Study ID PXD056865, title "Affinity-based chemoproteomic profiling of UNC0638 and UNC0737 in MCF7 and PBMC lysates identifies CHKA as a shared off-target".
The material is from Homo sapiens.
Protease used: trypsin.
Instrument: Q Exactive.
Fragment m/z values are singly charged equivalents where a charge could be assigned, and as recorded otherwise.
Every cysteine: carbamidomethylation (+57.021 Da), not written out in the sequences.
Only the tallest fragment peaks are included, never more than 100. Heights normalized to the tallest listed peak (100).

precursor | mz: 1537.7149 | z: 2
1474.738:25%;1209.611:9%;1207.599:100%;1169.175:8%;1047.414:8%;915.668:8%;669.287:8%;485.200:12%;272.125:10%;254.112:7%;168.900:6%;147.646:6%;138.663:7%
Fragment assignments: 254.112 is b3-H2O, 272.125 is b3, 485.200 is b6-H2O, 669.287 is b8-H2O, 1207.599 is y12, 1474.738 is y15
Peptide matches: {"[+42.0106]-ASASSGPSSSVGFSSFDPAVPSCTLSSASGIK": 0.60, "none of these": 0.40}
Observed mass: 3073.415 Da